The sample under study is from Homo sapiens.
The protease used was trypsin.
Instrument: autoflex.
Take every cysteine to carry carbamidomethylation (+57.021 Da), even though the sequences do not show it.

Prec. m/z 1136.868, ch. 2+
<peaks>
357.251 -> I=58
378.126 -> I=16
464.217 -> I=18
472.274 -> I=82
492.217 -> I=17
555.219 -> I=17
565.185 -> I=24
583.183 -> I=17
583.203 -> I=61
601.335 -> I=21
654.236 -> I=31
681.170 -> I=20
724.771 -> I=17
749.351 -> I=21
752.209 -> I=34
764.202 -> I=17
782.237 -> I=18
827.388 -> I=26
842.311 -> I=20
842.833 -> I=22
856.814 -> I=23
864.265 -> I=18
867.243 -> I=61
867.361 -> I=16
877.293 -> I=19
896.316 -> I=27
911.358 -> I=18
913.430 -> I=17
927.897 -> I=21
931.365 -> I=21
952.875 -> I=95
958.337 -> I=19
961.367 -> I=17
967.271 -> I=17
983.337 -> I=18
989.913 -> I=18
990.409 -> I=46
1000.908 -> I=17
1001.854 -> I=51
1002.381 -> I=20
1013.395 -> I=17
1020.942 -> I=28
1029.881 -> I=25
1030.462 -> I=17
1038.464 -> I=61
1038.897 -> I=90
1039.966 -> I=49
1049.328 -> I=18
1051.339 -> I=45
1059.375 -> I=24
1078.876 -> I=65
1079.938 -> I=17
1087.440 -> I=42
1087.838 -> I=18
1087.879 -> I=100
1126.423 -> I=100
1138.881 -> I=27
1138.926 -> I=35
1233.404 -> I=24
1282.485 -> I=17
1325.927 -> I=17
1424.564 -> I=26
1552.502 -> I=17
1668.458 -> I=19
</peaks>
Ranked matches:
1. GDPDS[+79.9663]EADS[+79.9663]IDS[+79.9663]DQEDPLK, fairly confident
Calculated monoisotopic mass: 2271.7383 Da
Bonds covered: 6 of 18
From protein: KAT8 regulatory NSL complex subunit 2 (KANSL2, Q9H9L4)
Position in protein: 164-182
Residues the ladder does not order: G1-E6, S9-I10, D11-E15, P17-K19
Fragment assignments: y3 357.251 | y4 472.274 | b6-H3PO4 583.203 | b7-H3PO4 654.236 | b6 681.170 | b7 752.209 | b8 867.243 | y8-H3PO4 913.430 | y17-H3PO4(2+) 1001.854 | b10-H3PO4 1049.328 | y18-H3PO4(2+) 1059.375 | prec-H3PO4(2+) 1087.879 | y9 1126.423